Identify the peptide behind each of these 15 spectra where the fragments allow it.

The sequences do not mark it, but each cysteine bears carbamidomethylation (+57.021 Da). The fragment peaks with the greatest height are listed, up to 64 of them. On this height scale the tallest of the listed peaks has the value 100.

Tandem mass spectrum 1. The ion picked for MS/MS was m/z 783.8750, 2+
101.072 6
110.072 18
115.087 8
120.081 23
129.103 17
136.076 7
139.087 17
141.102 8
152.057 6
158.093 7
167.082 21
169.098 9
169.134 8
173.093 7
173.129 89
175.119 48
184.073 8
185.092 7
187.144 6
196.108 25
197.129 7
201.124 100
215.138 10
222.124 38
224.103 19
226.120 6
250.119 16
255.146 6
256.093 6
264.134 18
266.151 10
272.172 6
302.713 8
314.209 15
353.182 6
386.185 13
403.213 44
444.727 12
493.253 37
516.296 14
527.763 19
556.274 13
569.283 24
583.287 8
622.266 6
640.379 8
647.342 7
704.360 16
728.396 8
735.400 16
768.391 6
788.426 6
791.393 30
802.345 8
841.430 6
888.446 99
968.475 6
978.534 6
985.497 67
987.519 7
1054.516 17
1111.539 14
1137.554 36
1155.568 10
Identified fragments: y1 +R 175.119, y3 +PM 403.213, y4 +L 516.296, y5 +M 647.342, y6 +G 704.360, y7 +S 791.393, y8 +P 888.446, y8(2+) 444.727, y9 +P 985.497, y9(2+) 493.253, b2 +SL 201.124, b3 +L 314.209, y1-NH3 158.093, y3-NH3 386.185, y9-NH3 968.475, y10-H3PO4 1054.516, y10-H3PO4(2+) 527.763, y11-H3PO4 1155.568, a2 173.129, int(PS-H2O) 167.082, int(PS) 185.092, int(LT-CO) 187.144, int(LT-H2O) 197.129, int(LT) 215.138
Leading candidate: SLLTS(+79.97)PPSGMLPMR, 98%
Protein's organism: Neurospora crassa

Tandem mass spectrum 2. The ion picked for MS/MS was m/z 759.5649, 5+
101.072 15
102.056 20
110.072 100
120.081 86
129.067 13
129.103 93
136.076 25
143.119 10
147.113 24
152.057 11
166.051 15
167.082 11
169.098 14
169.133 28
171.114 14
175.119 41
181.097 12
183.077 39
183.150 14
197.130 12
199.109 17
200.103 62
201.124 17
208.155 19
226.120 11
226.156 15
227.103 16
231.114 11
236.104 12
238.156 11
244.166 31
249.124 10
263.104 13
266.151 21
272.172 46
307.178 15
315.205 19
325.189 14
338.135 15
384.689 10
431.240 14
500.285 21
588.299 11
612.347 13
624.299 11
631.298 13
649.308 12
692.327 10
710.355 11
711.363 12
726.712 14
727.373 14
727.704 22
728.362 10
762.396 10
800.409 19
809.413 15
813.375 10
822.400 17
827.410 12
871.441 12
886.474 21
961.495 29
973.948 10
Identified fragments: y1 +K 147.113, y2 +P 244.166, y3 +A 315.205, y16(2+) 886.474, y25(3+) 961.495, b2 +AQ 200.103, y1-H2O 129.103, y2-H2O 226.156, b2-NH3 183.077, immonium Q 101.072, immonium E 102.056, immonium H 110.072, immonium F 120.081, immonium Y 136.076
Leading candidate: AQFDSS(+79.97)PVPESYHQQQLALTDHQQLLTHAQAPK, 35% or AQFDS(+79.97)SPVPESYHQQQLALTDHQQLLTHAQAPK, 10% or AQFDSSPVPESY(+79.97)HQQQLALTDHQQLLTHAQAPK, 10%
These differ only in where the modification sits.

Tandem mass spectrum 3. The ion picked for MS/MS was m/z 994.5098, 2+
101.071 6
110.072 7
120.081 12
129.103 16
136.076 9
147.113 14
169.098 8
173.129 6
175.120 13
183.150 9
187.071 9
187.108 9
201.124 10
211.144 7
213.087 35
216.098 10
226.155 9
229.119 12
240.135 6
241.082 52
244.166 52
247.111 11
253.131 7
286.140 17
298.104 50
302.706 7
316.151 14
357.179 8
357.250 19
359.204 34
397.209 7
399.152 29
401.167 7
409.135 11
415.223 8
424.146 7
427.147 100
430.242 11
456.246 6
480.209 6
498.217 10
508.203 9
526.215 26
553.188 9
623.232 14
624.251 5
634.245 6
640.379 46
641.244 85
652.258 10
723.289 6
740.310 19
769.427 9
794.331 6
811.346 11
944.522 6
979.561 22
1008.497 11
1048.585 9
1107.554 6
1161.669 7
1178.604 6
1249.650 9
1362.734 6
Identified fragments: y1 +R 175.120, y3 +PS 359.204, y4 +A 430.242, y6 +PL 640.379, y7 +E 769.427, y9 +PI 979.561, b2 +VS 187.108, b4 +ID 415.223, y10-H3PO4 1048.585, y11-H3PO4 1161.669, y13-H3PO4 1362.734, b2-H2O 169.098, b4-H2O 397.209
Leading candidate: VSIDLSNLS(+79.97)PIEPLAPSR, 98%
Protein's organism: Neurospora crassa

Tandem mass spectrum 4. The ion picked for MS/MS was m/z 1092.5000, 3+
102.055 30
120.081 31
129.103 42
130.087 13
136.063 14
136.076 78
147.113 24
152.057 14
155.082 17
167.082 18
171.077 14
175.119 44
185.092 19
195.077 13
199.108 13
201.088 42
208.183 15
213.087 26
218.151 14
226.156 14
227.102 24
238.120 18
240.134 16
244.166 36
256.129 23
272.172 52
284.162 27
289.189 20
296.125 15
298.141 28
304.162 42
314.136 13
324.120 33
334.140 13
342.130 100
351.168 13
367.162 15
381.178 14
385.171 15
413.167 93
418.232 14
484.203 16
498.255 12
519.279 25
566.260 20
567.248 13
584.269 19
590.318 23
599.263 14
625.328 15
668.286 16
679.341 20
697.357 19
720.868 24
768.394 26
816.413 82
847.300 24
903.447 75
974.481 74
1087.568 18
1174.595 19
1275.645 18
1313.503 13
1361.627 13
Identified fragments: y1 +K 147.113, y2 +A 218.151, y3 +A 289.189, y4 +E 418.232, y5 +T 519.279, y6 +A 590.318, y8 +PE 816.413, y9 +S 903.447, y10 +A 974.481, y11 +I 1087.568, y12 +S 1174.595, y13 +T 1275.645, y1-H2O 129.103, y1-NH3 130.087, b2-H3PO4 171.077, b3-H3PO4 284.162, int(ASP-H2O) 238.120, int(ASP) 256.129, int(SPE-H2O) 296.125, int(PEA) 298.141, int(SPE) 314.136, int(ASPE) 385.171, immonium E 102.055, immonium Y 136.076
Leading candidate: TS(+79.97)ISSGSIAQASTYSGSTAYTSIASPEATEAAK, 20% or TSISSGS(+79.97)IAQASTYSGSTAYTSIASPEATEAAK, 20% or TSISS(+79.97)GSIAQASTYSGSTAYTSIASPEATEAAK, 15% or TSIS(+79.97)SGSIAQASTYSGSTAYTSIASPEATEAAK, 10%
These differ only in where the modification sits.

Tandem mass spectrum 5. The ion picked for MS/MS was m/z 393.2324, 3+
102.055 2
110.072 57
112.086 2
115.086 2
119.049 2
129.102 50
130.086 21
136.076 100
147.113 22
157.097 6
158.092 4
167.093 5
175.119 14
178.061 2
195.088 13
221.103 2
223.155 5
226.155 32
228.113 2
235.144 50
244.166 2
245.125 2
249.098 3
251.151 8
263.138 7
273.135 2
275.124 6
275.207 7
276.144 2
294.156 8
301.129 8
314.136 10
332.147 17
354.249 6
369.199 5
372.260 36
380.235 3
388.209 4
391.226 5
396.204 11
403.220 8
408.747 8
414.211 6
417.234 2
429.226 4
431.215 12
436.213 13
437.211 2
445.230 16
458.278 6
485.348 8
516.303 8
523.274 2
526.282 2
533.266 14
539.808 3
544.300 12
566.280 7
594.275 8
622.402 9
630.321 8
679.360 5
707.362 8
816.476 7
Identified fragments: y1 +K 147.113, y2 +K 275.207, y3 +P 372.260, y4 +I 485.348, y5 +H 622.402, y6(2+) +H 380.235, y7 +G 816.476, y7(2+) 408.747, y8(2+) +V 458.278, y9(2+) +Y 539.808, b2 +VY 263.138, y1-H2O 129.102, y1-NH3 130.086, y3-H2O 354.249, b2-H2O 245.125, a2 235.144, int(VG) 157.097, int(GH-CO) 167.093, int(GH) 195.088, int(HI-CO) 223.155, int(PK) 226.155, int(HI) 251.151, int(HH) 275.124, int(VGH) 294.156, int(GHH) 332.147, int(HHI) 388.209, int(VGHH) 431.215, int(GHHI) 445.230, immonium H 110.072, immonium Y 136.076
Leading candidate: VYVGHHIPKK, 99%
Protein's organism: Neurospora crassa

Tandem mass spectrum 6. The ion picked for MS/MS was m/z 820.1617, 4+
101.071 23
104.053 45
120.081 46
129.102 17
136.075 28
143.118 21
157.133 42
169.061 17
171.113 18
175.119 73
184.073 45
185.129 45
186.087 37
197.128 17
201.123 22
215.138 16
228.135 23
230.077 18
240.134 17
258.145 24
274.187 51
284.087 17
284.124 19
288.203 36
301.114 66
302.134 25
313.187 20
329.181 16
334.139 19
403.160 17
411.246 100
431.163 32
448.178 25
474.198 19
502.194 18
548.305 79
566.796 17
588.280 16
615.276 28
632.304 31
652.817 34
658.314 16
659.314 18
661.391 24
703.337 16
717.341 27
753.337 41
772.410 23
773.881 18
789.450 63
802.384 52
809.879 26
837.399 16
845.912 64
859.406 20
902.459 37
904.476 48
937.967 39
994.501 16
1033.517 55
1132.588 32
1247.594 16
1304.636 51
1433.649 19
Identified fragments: y1 +R 175.119, y2 +V 274.187, y3 +H 411.246, y4 +H 548.305, y5 +L 661.391, y6 +Q 789.450, y7 +D 904.476, y8 +E 1033.517, y9 +V 1132.588, y9(2+) 566.796, y10 +D 1247.594, y11 +G 1304.636, y11(2+) 652.817, y12(2+) +E 717.341, y13(2+) +L 773.881, y14(2+) +G 802.384, y15(2+) +S 845.912, y16(2+) +I 902.459, y17(2+) +A 937.967, y18(2+) +L 994.501, b2 +AN 186.087, b3 +D 301.114, b4 +F 448.178, b6 +AL 632.304, b7 +A 703.337, y6-NH3 772.410, y15-NH3(2+) 837.399, b2-NH3 169.061, b3-NH3 284.087, b4-NH3 431.163, b5-NH3 502.194, b6-NH3 615.276, int(GL-CO) 143.118, int(AL-CO) 157.133, int(GL) 171.113, int(AL) 185.129, int(IS) 201.123, int(LN) 228.135, int(ND) 230.077, int(ISG-H2O) 240.134, int(ISG) 258.145, int(QLA) 313.187, int(LNT) 329.181, int(DFA) 334.139, immonium Q 101.071, immonium M 104.053, immonium F 120.081
Leading candidate: ANDFALALNTMQLAISGLEGDVEDQLHHVR, 99%
Protein's organism: Neurospora crassa

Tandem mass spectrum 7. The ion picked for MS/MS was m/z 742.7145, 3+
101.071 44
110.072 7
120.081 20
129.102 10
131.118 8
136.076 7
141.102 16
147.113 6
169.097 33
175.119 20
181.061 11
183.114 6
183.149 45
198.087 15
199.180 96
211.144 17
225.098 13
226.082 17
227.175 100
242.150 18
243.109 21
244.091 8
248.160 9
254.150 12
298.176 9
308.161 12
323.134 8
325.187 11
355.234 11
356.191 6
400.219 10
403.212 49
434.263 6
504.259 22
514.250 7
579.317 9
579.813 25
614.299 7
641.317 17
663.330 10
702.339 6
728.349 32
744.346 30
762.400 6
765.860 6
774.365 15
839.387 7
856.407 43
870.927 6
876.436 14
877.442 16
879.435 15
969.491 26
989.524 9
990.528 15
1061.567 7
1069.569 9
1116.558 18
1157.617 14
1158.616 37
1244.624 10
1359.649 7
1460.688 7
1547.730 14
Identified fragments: y1 +R 175.119, y3 +PM 403.212, y4 +T 504.259, y5 +H 641.317, y6 +S 728.349, y7 +Q 856.407, y8 +I 969.491, y9 +F 1116.558, y10 +Q 1244.624, y11 +D 1359.649, y12 +T 1460.688, y13 +S 1547.730, y13(2+) 774.365, y15(2+) +PI 879.435, b2 +IL 227.175, b3 +Q 355.234, y7-NH3 839.387, y10-NH3(2+) 614.299, y13-NH3(2+) 765.860, y15-NH3(2+) 870.927, a2 199.180, int(PI-CO) 183.149, int(PI) 211.144, int(SH) 225.098, int(LQ) 242.150, int(QN) 243.109, int(DQ) 244.091, int(PIS) 298.176, int(NPI) 325.187, int(LQN) 356.191, int(PISTD) 514.250, immonium Q 101.071, immonium H 110.072, immonium F 120.081
Leading candidate: ILQNPISTDQFIQSHTPMR, 99%
Protein's organism: Neurospora crassa

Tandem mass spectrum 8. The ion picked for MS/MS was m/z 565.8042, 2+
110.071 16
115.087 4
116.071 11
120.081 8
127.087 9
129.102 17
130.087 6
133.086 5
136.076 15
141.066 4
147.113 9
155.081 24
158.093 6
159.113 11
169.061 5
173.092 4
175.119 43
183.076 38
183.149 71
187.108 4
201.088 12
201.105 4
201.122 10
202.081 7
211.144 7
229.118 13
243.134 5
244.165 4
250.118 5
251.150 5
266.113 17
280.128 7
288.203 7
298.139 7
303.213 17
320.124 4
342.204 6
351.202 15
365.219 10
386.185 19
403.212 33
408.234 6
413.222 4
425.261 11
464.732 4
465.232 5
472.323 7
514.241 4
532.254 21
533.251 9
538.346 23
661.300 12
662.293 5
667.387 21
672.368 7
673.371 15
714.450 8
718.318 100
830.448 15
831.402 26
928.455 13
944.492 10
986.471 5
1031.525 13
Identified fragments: y1 +R 175.119, y2 +I 288.203, y3 +H 425.261, y4 +L 538.346, y5 +E 667.387, y6 +Y 830.448, y7 +N 944.492, y8 +S 1031.525, b2 +VS 187.108, y1-NH3 158.093, y3-NH3 408.234, a2 159.113, immonium H 110.071, immonium Y 136.076
Leading candidate: VSNYELHIR, 99%
Protein's organism: Neurospora crassa

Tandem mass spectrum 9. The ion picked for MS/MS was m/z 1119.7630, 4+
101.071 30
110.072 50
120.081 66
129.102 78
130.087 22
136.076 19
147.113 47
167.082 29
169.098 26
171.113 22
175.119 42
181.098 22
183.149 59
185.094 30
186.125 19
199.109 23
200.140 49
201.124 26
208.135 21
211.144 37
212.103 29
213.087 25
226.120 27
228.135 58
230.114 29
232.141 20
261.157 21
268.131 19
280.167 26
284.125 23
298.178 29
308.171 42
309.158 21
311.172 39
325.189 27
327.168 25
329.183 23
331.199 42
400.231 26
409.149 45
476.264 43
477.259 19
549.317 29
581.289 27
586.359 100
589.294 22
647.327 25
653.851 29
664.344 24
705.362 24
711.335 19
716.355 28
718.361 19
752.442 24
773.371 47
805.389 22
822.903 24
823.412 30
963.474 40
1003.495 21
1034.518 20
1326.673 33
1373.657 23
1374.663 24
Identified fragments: y1 +K 147.113, y2 +N 261.157, y11 1326.673, b2 +LG 171.113, b3 +H 308.171, b5 +LQ 549.317, b9 963.474, b10 +A 1034.518, y1-H2O 129.102, y1-NH3 130.087, y12-H3PO4(2+) 705.362, b14-H3PO4(2+) 716.355, b15-H3PO4(2+) 773.371, b16-H3PO4(2+) 822.903, int(PDA) 284.125, immonium Q 101.071, immonium H 110.072, immonium F 120.081, b16-H3PO4(2+) isotope 823.412
Leading candidate: LGHLQLDADAAS(+79.97)EQNVLPDASLEDTTPST(+79.97)PQFSHLDQLNK, 60% or LGHLQLDADAAS(+79.97)EQNVLPDASLEDTT(+79.97)PSTPQFSHLDQLNK, 10% or LGHLQLDADAAS(+79.97)EQNVLPDAS(+79.97)LEDTTPSTPQFSHLDQLNK, 5%
These differ only in where the modification sits.

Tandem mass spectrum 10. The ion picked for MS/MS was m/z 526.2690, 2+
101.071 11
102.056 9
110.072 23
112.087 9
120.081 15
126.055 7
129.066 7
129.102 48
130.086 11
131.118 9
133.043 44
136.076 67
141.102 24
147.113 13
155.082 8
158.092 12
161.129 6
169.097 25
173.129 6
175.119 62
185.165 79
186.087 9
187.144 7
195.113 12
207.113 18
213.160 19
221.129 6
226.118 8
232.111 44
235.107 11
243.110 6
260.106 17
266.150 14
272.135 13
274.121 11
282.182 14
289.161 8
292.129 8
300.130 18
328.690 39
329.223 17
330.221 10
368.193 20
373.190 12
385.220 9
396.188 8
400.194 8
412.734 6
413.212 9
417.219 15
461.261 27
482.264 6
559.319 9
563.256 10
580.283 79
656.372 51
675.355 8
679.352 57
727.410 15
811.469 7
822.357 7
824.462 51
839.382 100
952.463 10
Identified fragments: y1 +R 175.119, y2 +N 289.161, y3 +Q 417.219, y4 +Y 580.283, y5 +V 679.352, y6 +C 839.382, y7 +L 952.463, b2 +VL 213.160, b3 +C 373.190, y1-NH3 158.092, y2-NH3 272.135, y3-NH3 400.194, y4-NH3 563.256, y6-NH3 822.357, a2 185.165, int(CV-CO) 232.111, int(QN) 243.110, int(CV) 260.106, int(LC) 274.121, int(YQ) 292.129, immonium Q 101.071, immonium R-NH3 112.087, immonium C(cam) 133.043, immonium Y 136.076
Leading candidate: VLCVYQNR, 99%
Protein's organism: Neurospora crassa

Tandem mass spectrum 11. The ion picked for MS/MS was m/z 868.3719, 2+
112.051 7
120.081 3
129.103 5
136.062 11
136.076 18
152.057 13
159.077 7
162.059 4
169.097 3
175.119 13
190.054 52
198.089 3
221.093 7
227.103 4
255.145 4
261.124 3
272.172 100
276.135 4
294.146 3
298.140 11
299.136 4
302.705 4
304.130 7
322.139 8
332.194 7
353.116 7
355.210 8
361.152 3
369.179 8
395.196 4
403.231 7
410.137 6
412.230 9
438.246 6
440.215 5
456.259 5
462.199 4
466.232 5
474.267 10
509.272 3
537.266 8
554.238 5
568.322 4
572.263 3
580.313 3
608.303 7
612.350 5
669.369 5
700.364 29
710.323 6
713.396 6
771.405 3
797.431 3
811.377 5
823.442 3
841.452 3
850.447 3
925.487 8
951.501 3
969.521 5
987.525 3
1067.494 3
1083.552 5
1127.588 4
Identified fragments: y1 +R 175.119, y2 +P 272.172, y4 +TT(+79.97) 554.238, y6 +GV 710.323, y7 +T 811.377, y10 +GAQ 1067.494, b1 +(+42.01)-M(+15.99) 190.054, b2 +Y 353.116, b3 +G 410.137, y2-NH3 255.145, y3-H3PO4 355.210, y4-H3PO4 456.259, y6-H3PO4 612.350, y7-H3PO4 713.396, y8-H3PO4 841.452, y10-H3PO4 969.521, y12-H3PO4 1127.588, a1 162.059, int(GT) 159.077, int(YG) 221.093, int(YGT-H2O) 304.130, int(YGT) 322.139, immonium Y 136.076
Leading candidate: (+42.01)-M(+15.99)YGTGTGAQTGVTT(+79.97)PR, 98%
Protein's organism: Neurospora crassa

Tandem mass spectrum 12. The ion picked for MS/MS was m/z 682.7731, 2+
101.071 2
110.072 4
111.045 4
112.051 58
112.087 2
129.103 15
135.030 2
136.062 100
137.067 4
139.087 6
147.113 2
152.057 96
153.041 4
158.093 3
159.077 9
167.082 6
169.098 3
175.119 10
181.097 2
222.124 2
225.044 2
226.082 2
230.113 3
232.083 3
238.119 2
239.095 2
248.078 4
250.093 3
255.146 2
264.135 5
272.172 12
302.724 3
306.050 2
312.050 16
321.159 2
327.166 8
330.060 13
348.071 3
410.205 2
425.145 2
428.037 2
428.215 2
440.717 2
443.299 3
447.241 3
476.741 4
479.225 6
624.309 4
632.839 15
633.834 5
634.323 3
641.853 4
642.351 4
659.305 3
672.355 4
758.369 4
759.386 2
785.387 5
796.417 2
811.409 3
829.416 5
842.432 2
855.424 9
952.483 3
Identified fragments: y4 425.145, b6 672.355, b7 +S 759.386, y2-H3PO4 159.077, y3-H3PO4 230.113, y4-H3PO4 327.166, b8-H3PO4 842.432
Leading candidate: KVEESVST(+79.97)PAS(+79.97)A, 75% or KVEESVS(+79.97)TPAS(+79.97)A, 15%
These differ only in where the modification sits.
Protein's organism: Neurospora crassa

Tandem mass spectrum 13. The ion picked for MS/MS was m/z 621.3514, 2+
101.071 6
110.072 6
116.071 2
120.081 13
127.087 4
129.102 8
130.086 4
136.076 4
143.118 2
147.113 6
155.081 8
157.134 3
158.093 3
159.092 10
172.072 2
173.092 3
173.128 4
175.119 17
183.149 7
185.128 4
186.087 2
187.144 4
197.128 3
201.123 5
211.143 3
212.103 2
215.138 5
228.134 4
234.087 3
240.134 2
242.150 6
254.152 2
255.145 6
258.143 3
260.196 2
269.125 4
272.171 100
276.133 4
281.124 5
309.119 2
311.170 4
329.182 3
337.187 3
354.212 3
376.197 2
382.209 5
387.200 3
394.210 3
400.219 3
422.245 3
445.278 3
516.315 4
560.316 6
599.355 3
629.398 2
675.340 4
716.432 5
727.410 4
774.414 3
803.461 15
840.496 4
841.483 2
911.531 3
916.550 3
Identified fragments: y1 +K 147.113, y2 +L 260.196, y4 +NA 445.278, y5 +A 516.315, y6 +L 629.398, y7 +S 716.432, y8 +S 803.461, y9 +I 916.550, b2 +GN 172.072, y1-H2O 129.102, y1-NH3 130.086, b4-NH3 309.119
Leading candidate: GNGPISSLANALK, 90%
Protein's organism: Neurospora crassa

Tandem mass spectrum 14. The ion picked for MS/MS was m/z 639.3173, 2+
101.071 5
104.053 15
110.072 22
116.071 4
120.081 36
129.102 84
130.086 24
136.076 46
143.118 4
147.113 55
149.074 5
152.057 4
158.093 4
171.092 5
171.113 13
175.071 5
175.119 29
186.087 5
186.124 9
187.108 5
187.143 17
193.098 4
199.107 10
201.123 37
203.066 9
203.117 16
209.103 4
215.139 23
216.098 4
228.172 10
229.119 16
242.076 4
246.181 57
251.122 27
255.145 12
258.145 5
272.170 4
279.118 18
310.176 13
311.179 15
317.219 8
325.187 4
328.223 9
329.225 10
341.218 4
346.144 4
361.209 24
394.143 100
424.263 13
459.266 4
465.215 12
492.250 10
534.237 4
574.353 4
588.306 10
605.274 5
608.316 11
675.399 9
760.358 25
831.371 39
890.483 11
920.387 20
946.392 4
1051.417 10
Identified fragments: y1 +K 147.113, y3 +GL 317.219, y6 +GSL 574.353, y7 +T 675.399, y9 +SQ 890.483, b2 +DS 203.066, y1-H2O 129.102, y1-NH3 130.086, b3-H2O 242.076, a2 175.071, immonium Q 101.071
Leading candidate: DSGQSQTGSLGLK, 90%
Protein's organism: Neurospora crassa

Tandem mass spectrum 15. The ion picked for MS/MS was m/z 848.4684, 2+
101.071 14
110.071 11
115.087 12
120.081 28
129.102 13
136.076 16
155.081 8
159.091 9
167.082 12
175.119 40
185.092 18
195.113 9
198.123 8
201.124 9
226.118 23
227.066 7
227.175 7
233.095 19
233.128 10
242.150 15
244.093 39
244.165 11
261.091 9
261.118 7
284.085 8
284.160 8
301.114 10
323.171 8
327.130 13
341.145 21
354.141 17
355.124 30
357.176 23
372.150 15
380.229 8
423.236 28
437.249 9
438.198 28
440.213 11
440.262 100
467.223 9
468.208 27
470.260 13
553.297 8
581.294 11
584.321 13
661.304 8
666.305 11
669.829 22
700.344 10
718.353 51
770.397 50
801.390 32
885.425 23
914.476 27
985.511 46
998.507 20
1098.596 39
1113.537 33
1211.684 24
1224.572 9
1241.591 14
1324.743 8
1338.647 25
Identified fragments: y1 +R 175.119, y4 +PPA 440.262, y6 +ME 700.344, y7 +T 801.390, y8 +I 914.476, y9 +A 985.511, y10 +L 1098.596, y11 +L 1211.684, b2 +QD 244.093, b3 +G 301.114, b4 +A 372.150, y4-NH3 423.236, b2-NH3 227.066, b3-NH3 284.085, b4-H2O 354.141, b4-NH3 355.124, b5-H2O 467.223, b5-NH3 468.208, b6-NH3 581.294, a1 101.071, int(PP) 195.113, int(LL) 227.175, int(TM) 233.095, int(GAL) 242.150, int(ME) 261.091, int(DGAL) 357.176
Leading candidate: QDGALLLAITMEPPAR, 90%
Protein's organism: Neurospora crassa

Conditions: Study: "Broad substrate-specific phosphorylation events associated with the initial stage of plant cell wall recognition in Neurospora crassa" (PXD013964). Origin (species): Neurospora crassa. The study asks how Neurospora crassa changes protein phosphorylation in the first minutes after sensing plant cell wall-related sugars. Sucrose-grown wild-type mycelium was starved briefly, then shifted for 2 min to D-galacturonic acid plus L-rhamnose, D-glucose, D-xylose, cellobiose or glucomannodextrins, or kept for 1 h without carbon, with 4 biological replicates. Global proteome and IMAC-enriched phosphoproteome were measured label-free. Proteins were subjected to digestion with trypsin. Instrument of acquisition: Q Exactive.